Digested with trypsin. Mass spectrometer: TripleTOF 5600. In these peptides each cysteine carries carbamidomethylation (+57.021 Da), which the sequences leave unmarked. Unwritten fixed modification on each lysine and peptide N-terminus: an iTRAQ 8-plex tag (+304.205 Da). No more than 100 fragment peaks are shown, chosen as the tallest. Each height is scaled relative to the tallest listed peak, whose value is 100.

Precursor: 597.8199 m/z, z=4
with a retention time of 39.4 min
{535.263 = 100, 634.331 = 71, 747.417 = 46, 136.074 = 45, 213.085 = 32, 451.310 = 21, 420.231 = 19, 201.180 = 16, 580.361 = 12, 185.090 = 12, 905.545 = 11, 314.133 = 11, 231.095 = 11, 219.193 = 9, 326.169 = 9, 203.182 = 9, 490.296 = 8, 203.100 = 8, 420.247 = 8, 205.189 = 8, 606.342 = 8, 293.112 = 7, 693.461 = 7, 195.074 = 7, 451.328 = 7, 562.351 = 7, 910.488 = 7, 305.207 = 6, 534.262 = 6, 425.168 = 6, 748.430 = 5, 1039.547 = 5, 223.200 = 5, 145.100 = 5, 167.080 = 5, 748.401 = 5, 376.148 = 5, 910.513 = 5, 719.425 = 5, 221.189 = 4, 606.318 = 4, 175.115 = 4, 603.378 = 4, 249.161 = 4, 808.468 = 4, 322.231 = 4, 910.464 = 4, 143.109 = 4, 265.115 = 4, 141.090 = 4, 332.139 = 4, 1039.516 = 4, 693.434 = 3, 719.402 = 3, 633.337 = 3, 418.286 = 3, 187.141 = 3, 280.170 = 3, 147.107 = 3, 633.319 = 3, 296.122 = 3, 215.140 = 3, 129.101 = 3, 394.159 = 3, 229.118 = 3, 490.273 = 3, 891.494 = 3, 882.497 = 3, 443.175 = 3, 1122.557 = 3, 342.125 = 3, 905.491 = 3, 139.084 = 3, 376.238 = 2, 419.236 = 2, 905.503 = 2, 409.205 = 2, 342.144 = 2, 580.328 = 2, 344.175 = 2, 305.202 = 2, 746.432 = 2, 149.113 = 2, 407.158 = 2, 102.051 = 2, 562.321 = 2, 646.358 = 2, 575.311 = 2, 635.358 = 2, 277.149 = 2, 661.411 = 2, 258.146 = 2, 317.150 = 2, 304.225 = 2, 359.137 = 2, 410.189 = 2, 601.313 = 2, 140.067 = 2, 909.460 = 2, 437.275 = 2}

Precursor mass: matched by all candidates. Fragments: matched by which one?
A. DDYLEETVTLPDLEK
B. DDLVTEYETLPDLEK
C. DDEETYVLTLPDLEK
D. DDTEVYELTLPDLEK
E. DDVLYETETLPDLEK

Candidate E.

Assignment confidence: very high
Fragment matches: b2 535.263, b3 634.331, b4 747.417, imm Y 136.074, internal PD 213.085, y1 451.310, y2 580.361, internal PD-CO 185.090, internal ET 231.095, internal LPD 326.169, internal ET-CO 203.100, b1 420.247, a3 606.342, internal YE 293.112, y2-H2O 562.351, b5 910.488, internal YET-H2O 376.148, a4 719.425, y4 808.468, internal YE-CO 265.115, b6 1039.516, y3 693.434, internal TL 215.140, internal YET 394.159, internal DL 229.118, b7-H2O 1122.557, y5 905.503